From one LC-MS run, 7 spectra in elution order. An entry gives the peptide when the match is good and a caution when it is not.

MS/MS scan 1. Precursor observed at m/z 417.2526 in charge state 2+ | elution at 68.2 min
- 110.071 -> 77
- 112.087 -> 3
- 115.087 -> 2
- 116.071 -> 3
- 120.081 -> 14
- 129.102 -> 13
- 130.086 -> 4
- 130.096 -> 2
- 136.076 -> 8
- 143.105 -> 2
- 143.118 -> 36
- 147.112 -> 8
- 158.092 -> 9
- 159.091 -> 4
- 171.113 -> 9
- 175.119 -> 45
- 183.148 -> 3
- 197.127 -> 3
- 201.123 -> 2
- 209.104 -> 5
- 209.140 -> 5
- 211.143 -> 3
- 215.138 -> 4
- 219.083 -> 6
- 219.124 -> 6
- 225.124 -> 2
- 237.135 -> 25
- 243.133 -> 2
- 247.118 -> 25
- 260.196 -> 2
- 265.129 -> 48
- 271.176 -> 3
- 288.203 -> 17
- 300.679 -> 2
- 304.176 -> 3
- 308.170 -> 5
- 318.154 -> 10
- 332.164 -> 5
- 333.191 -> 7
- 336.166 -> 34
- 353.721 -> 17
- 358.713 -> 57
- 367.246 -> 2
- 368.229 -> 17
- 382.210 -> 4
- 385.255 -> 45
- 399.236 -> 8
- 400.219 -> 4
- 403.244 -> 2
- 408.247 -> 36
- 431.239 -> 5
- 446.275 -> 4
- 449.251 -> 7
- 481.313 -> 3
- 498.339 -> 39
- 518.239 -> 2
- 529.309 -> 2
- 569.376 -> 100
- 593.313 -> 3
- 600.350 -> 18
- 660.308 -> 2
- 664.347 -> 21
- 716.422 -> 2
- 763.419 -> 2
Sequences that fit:
- [Formyl]-VHAIPLR | 0.90
Fragment ions: 569.376 -> y5, 110.071 -> imm(H), 265.129 -> b2, 175.119 -> y1, 385.255 -> y3, 498.339 -> y4, 408.247 -> precursor-H2O^2, 336.166 -> b3, 247.118 -> b2-H2O, 237.135 -> a2, 353.721 -> y6^2, 368.229 -> y3-NH3, 288.203 -> y2, 318.154 -> b3-H2O, 158.092 -> y1-NH3, 449.251 -> b4, 209.104 -> internal HA, 431.239 -> b4-H2O, 308.170 -> a3, 271.176 -> y2-NH3, 183.148 -> internal IP-CO, 211.143 -> internal IP, 112.087 -> imm(R-NH3), 481.313 -> y4-NH3, 367.246 -> y3-H2O

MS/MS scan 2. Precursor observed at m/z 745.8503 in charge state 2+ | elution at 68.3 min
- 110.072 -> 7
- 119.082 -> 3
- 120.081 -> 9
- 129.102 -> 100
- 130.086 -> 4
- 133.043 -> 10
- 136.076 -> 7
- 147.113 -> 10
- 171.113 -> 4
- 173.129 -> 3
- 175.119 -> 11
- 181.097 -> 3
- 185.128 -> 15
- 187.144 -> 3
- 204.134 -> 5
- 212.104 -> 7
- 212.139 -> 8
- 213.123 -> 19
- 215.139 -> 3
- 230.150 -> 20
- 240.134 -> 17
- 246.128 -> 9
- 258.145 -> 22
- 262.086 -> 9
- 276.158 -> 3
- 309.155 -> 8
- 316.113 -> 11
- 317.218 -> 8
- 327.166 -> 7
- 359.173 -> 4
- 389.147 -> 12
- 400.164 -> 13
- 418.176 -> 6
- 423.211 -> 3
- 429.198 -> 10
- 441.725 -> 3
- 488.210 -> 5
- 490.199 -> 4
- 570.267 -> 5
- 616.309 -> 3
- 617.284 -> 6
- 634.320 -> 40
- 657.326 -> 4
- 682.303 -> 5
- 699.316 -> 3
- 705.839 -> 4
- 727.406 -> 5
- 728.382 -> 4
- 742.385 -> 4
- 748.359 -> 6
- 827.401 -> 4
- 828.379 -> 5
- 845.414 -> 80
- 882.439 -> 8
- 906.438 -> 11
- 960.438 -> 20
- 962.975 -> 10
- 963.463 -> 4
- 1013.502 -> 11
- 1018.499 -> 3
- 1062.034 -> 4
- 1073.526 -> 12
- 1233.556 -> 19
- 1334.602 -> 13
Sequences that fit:
- [Carbamidomethyl]-VTC[Carbamidomethyl]IDPNPNFEK | 0.85
Fragment ions: 129.102 -> a1, 845.414 -> y7, 634.320 -> y5, 258.145 -> b2, 960.438 -> y8, 230.150 -> a2, 1233.556 -> y10, 240.134 -> b2-H2O, 400.164 -> b3-H2O, 1334.602 -> y11, 1073.526 -> y9, 389.147 -> internal C[Carbamidomethyl]ID, 147.113 -> y1, 133.043 -> imm(C(cam)), 120.081 -> imm(F), 262.086 -> internal TC[Carbamidomethyl], 309.155 -> internal PNP, 212.104 -> internal PN, 748.359 -> y6, 418.176 -> b3, 617.284 -> y10^2, 488.210 -> internal PNFE, 570.267 -> internal PNPNF, 827.401 -> y7-H2O, 130.086 -> y1-NH3, 490.199 -> internal TC[Carbamidomethyl]ID, 359.173 -> internal PNF, 423.211 -> y7^2, 276.158 -> y2, 616.309 -> y5-H2O

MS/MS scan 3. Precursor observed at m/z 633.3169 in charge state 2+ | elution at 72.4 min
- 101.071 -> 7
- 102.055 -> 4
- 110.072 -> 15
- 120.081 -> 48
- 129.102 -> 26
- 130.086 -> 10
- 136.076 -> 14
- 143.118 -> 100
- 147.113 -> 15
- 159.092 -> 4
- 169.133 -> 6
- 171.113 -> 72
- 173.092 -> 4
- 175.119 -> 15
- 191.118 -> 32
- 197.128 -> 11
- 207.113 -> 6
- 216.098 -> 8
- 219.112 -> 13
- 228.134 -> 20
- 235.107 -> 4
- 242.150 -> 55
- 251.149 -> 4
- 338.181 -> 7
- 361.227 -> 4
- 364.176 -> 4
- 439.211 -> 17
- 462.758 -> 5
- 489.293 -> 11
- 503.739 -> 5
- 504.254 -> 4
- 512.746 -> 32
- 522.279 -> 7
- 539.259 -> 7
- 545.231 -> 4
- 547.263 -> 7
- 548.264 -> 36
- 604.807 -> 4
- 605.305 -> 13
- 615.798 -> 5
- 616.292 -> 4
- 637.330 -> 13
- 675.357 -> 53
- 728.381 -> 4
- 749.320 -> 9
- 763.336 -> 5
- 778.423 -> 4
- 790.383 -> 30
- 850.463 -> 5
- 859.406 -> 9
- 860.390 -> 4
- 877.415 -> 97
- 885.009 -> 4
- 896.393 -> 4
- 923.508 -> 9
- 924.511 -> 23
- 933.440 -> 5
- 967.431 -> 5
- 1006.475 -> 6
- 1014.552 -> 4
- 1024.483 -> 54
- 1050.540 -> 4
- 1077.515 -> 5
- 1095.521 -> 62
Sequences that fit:
- GIAFSDGERWK | 0.99
Fragment ions: 143.118 -> a2, 877.415 -> y7, 171.113 -> b2, 1095.521 -> y9, 242.150 -> b3, 1024.483 -> y8, 675.357 -> y5, 120.081 -> imm(F), 548.264 -> y9^2, 191.118 -> internal AF-CO, 512.746 -> y8^2, 790.383 -> y6, 129.102 -> y1-H2O, 439.211 -> y7^2, 147.113 -> y1, 219.112 -> internal AF, 489.293 -> y3, 130.086 -> y1-NH3, 859.406 -> y7-H2O, 338.181 -> y5^2, 539.259 -> y9-H2O^2, 207.113 -> internal FS-CO, 1006.475 -> y8-H2O, 1077.515 -> y9-H2O, 933.440 -> b9, 503.739 -> y8-H2O^2, 159.092 -> imm(W), 860.390 -> y7-NH3, 102.055 -> imm(E), 604.807 -> y10^2, 235.107 -> internal FS

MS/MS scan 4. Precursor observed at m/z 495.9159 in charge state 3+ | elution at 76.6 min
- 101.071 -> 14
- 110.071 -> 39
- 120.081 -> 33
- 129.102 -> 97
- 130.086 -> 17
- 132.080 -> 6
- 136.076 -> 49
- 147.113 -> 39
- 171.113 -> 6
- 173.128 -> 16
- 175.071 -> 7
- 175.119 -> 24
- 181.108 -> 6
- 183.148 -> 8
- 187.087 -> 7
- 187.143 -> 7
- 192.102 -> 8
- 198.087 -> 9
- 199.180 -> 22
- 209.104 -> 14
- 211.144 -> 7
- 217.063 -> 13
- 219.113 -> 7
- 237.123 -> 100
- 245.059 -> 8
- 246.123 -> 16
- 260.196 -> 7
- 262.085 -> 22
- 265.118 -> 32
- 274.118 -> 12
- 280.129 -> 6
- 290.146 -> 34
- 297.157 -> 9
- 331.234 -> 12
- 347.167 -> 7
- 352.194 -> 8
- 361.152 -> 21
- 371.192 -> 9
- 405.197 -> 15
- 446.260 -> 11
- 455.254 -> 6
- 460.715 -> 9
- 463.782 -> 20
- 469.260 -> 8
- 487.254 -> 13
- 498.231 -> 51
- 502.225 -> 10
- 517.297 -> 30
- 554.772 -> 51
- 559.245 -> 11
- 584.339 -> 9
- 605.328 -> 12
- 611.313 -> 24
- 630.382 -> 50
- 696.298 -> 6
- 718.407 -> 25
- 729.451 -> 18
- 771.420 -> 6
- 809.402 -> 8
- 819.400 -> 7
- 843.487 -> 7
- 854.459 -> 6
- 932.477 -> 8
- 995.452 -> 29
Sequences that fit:
- TYIIGELH[Carbamidomethyl]PDDR | 0.30
- TYIIGELHPD[Carbamidomethyl]DR | 0.30
- TYIIGELHPDD[Carbamidomethyl]R | 0.10
The fragments leave the site open.
Fragment ions under the best match: 237.123 -> a2, 498.231 -> y8^2, 554.772 -> y9^2, 136.076 -> imm(Y), 110.071 -> imm(H), 290.146 -> y2, 265.118 -> b2, 995.452 -> y8, 175.119 -> y1, 611.313 -> y10^2, 405.197 -> y6^2, 502.225 -> y4, 460.715 -> y7-H2O^2

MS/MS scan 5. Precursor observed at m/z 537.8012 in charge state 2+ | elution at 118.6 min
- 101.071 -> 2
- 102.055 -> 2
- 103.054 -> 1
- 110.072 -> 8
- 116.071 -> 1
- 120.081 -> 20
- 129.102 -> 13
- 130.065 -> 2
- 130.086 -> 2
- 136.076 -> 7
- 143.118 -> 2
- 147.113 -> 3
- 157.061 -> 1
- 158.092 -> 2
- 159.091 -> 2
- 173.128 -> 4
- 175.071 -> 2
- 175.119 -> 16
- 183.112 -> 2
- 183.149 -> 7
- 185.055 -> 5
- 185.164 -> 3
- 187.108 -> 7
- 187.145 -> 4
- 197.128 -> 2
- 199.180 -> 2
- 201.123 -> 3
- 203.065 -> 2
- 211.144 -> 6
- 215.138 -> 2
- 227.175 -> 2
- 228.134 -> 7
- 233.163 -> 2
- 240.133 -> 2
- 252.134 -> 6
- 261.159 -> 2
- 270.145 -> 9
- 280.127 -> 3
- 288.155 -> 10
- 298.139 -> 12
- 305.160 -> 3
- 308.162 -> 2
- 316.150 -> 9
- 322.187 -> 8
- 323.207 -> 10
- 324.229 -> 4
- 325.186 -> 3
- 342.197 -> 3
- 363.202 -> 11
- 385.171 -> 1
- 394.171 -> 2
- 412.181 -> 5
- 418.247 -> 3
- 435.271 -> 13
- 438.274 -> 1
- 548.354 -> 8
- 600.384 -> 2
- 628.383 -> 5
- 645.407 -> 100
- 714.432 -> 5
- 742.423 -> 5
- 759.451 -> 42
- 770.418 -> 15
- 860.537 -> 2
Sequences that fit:
- [Formyl]-SSLNPILFR | 0.85
Fragment ions: 645.407 -> y5, 759.451 -> y6, 120.081 -> imm(F), 175.119 -> y1, 435.271 -> y3, 298.139 -> b3-H2O, 323.207 -> y5^2, 288.155 -> a3, 316.150 -> b3, 322.187 -> y2, 548.354 -> y4, 183.149 -> internal PI-CO, 228.134 -> internal LN, 211.144 -> internal PI, 185.055 -> b2-H2O, 742.423 -> y6-NH3, 412.181 -> b4-H2O, 628.383 -> y5-NH3, 324.229 -> internal PIL, 173.128 -> internal SL-CO, 325.186 -> internal LNP, 201.123 -> internal SL, 305.160 -> y2-NH3, 418.247 -> y3-NH3, 203.065 -> b2, 233.163 -> internal LF-CO, 183.112 -> internal SL-H2O, 158.092 -> y1-NH3, 199.180 -> internal IL-CO, 261.159 -> internal LF, 227.175 -> internal IL, 175.071 -> a2, 438.274 -> internal LNPI

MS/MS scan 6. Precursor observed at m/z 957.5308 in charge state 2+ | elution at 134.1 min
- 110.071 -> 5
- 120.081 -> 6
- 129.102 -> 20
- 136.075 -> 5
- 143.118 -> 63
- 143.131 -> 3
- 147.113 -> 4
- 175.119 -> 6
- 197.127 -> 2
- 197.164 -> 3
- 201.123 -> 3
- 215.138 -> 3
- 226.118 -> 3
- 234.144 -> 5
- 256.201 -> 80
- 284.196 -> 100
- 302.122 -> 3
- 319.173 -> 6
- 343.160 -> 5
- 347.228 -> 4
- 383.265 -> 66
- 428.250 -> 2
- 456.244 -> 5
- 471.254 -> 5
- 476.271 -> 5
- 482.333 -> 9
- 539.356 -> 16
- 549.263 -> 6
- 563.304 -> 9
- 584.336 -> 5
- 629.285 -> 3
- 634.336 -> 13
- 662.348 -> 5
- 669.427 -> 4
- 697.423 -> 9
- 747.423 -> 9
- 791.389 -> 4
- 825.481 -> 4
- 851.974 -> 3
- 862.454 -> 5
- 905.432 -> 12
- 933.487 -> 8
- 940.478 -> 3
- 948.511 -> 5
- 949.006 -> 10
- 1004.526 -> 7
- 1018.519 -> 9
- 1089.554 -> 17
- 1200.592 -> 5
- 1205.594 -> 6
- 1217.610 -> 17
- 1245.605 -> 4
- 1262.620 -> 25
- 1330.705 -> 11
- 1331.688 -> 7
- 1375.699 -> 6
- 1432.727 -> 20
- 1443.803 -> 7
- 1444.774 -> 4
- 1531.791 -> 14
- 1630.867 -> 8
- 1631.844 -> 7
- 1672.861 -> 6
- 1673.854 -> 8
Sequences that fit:
- [Carbamidomethyl]-ILVVGIGNSAADIASELSK | 0.70
Fragment ions: 284.196 -> b2, 256.201 -> a2, 383.265 -> b3, 143.118 -> a1, 1262.620 -> y13, 1432.727 -> y15, 129.102 -> y1-H2O, 539.356 -> b5, 1531.791 -> y16, 634.336 -> y6, 949.006 -> precursor-NH3^2, 747.423 -> y7, 563.304 -> y5, 482.333 -> b4, 1630.867 -> y17, 933.487 -> y9, 1004.526 -> y10, 1205.594 -> y12, 1375.699 -> y14, 862.454 -> y8, 234.144 -> y2, 476.271 -> y4, 347.228 -> y3, 1245.605 -> y13-NH3, 147.113 -> y1, 201.123 -> internal LS

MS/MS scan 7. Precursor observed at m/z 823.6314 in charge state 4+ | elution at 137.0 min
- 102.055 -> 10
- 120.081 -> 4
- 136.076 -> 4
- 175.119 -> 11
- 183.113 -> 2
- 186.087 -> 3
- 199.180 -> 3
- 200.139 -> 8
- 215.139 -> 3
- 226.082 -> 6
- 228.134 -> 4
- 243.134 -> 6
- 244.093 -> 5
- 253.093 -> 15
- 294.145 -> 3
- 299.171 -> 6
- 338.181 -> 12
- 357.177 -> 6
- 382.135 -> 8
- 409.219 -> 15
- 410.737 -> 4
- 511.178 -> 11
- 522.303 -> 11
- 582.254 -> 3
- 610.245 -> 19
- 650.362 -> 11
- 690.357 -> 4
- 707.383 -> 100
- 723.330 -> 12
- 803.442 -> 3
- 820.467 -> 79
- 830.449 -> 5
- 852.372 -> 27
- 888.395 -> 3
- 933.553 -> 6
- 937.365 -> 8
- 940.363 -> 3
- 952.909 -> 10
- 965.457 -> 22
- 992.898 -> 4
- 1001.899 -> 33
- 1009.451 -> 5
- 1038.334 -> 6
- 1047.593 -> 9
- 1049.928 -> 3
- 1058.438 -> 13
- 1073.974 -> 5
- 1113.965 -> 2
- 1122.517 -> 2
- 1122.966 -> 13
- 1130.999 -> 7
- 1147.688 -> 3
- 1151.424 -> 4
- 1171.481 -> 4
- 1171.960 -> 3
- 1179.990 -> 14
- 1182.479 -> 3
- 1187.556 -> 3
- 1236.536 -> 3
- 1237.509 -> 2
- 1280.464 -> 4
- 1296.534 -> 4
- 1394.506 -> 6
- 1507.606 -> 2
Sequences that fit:
- DHEEVLEIPDRDS[Phospho]EEELENIIGQIAYR | 0.95
Fragment ions: 707.383 -> y6, 820.467 -> y7, 1001.899 -> b16^2, 852.372 -> b7, 965.457 -> b8, 610.245 -> b5, 253.093 -> b2, 409.219 -> y3, 1179.990 -> b19^2, 1058.438 -> b17^2, 1122.966 -> b18^2, 338.181 -> y2, 723.330 -> b6, 511.178 -> b4, 522.303 -> y4, 650.362 -> y5, 175.119 -> y1, 952.909 -> b16-H3PO4^2, 102.055 -> imm(E), 1047.593 -> y9, 382.135 -> b3, 200.139 -> internal NI-CO, 1130.999 -> b19-H3PO4^2, 243.134 -> internal LE, 933.553 -> y8, 226.082 -> internal EN-H2O, 357.177 -> internal LEN, 299.171 -> internal IGQ, 244.093 -> internal EN, 1009.451 -> b17-H3PO4^2, 1073.974 -> b18-H3PO4^2, 410.737 -> y7^2, 136.076 -> imm(Y), 228.134 -> internal NI, 1171.481 -> b19-NH3^2, 992.898 -> b16-H2O^2, 690.357 -> y6-NH3, 186.087 -> internal GQ, 1236.536 -> b20^2, 803.442 -> y7-NH3, 1049.928 -> b17-NH3^2, 582.254 -> a5, 215.139 -> internal LE-CO, 888.395 -> b15-H3PO4^2, 1113.965 -> b18-H2O^2

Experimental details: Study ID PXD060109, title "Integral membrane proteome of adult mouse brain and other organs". The material is from Mus musculus. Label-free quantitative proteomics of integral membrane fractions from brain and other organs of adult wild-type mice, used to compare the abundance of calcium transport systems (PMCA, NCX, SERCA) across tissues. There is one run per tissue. The sample: genotype: wild type; material: lung; extract: integral membrane fraction (carbonate-extracted); time: adult. enzyme=trypsin.